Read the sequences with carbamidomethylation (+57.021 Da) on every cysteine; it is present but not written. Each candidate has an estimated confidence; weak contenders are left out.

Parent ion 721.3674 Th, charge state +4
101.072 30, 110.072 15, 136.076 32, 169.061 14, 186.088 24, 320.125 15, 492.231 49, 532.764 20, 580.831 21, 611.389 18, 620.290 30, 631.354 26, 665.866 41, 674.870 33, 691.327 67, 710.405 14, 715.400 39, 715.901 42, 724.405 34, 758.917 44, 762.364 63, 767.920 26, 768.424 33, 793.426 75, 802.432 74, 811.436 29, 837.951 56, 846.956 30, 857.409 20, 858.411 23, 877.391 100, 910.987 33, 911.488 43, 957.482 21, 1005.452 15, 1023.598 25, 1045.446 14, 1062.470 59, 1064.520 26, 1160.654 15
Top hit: ILRLDQGNLHTSVSSAQGQDAAQSEEK
Match confidence: 0.99
Mods: none; Chemical formula: C118H196N38O46; Monoisotopic mass: 2881.4166 Da; Precursor error: +8.3 ppm; Matched intensity: 81%; Cleavages seen: 16 of 26; From protein: Cornulin (CRNN, Q9UBG3); Organism: Homo sapiens; Precursor neutral mass: 2881.440 Da
Explained peaks: y8 at 877.391, b15-H2O^2 at 802.432, y6 at 691.327, y7 at 762.364, y10 at 1062.470, b16-H2O^2 at 837.951, y4 at 492.231, b14-H2O^2 at 758.917, b17^2 iso1 at 911.488, b13-H2O^2 iso1 at 715.901, b12-H2O^2 at 665.866, b13-H2O^2 at 715.400, b13^2 at 724.405, b12^2 at 674.870, b17^2 at 910.987, b14^2 iso1 at 768.424, y5 at 620.290, Q immonium at 101.072, b16^2 at 846.956, b15^2 at 811.436, b14^2 at 767.920, b11^2 at 631.354, b9 at 1023.598, int QG at 186.088, b10^2 at 580.831, b5 at 611.389, H immonium at 110.072, b10 at 1160.654, y9 at 1005.452, y10-NH3 at 1045.446

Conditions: The sample originates from Homo sapiens. Conditions of this sample: material: stimulated saliva; extract: LysC and trypsin digest; method: nano-LC C18 reversed phase, Q Exactive HF, top12 DDA HCD. Precursor fragmentation: HCD.